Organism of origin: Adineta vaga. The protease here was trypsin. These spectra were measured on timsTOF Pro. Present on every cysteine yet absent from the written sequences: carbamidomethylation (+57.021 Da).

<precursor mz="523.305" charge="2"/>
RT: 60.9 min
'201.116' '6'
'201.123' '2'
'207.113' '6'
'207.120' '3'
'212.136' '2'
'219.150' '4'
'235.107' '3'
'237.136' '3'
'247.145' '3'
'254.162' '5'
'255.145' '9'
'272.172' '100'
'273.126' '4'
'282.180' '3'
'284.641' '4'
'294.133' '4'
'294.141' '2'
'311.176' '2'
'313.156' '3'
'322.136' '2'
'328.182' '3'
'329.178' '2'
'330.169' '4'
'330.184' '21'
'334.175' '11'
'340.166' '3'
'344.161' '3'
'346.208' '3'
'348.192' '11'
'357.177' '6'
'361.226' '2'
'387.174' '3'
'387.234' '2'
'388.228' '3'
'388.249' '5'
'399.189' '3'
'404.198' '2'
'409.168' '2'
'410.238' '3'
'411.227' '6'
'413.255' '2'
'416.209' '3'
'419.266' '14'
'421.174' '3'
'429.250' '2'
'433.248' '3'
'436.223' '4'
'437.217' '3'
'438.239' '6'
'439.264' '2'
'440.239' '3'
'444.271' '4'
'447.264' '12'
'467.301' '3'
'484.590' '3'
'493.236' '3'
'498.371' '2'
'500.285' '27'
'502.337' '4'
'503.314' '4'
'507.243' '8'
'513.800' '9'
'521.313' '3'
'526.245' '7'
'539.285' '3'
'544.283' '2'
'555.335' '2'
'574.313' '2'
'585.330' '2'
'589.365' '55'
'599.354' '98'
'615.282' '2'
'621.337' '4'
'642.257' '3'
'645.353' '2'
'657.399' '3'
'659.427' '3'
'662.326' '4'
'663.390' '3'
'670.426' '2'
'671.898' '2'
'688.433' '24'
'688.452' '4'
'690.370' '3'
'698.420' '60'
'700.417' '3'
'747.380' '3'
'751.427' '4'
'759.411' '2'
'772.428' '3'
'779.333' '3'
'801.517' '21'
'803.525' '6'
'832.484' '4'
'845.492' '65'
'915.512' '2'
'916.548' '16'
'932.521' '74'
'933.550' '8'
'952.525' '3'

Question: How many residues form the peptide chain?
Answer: A total of 9 residues.

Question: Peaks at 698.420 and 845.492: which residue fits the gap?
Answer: The difference is 147.072, which corresponds to phenylalanine (F), residue mass 147.068.

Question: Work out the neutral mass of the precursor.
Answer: Applying (m/z − 1.00728) × 2 yields 1044.595 Da.

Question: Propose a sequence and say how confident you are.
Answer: ISFVVIDPR - 0.99

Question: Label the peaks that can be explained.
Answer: 201.123 [b2], 207.113 [internal SF-CO], 219.150 [internal FV-CO], 235.107 [internal SF], 247.145 [internal FV], 254.162 [y2-H2O], 255.145 [y2-NH3], 272.172 [y2], 330.184 [b3-H2O], 334.175 [internal SFV], 348.192 [b3], 419.266 [a4], 429.250 [b4-H2O], 433.248 [internal SFVV], 447.264 [b4], 500.285 [y4], 599.354 [y5], 698.420 [y6], 845.492 [y7], 932.521 [y8]

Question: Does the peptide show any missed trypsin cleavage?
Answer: No site was missed.

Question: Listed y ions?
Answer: y2, y4, y5, y6, y7 and y8.